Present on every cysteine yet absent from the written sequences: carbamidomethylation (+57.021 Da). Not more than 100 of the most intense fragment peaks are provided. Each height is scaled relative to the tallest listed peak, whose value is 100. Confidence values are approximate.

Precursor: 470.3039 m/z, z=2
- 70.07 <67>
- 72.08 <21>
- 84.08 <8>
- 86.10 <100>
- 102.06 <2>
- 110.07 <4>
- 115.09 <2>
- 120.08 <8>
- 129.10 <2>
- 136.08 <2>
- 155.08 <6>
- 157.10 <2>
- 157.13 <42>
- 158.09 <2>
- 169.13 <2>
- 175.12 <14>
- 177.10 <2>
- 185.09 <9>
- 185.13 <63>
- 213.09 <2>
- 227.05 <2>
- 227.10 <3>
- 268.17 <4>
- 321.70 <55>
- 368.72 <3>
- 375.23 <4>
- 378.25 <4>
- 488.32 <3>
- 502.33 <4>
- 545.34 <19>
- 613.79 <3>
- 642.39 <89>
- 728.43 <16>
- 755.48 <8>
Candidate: ALLPGLLSR (very high)
Chemical formula: C43H78N12O11 | Calculated mass: 938.5913 Da | Precursor error: +2.1 ppm | Explained intensity: 83% | Bond coverage: 6 of 8 | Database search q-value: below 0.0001 | Protein: Amino acid/amide ABC transporter membrane protein 1, HAAT family (Pden_5096, A1BCB2) | Taxon: Paracoccus denitrificans | Neutral mass: 938.593 Da
Peak identities: Imm-P = 70.07 | Imm-L/I = 86.10 | PG internal = 155.08 | a2 = 157.13 | y1-NH3 = 158.09 | y1 = 175.12 | b2 = 185.13 | LPG internal = 268.17 | y6^2 = 321.70 | y3 = 375.23 | y7^2 = 378.25 | y4 = 488.32 | y5 = 545.34 | y6 = 642.39 | y7 = 755.48

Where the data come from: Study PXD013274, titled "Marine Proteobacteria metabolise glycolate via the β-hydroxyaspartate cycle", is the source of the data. The sample under study is from Paracoccus denitrificans PD1222. Conditions of this sample: strain: PD1222; material: cells; time: mid-exponential phase; extract: SDS lysate, tryptic peptides (SP3). The sample was digested using trypsin. Acquired on Q Exactive.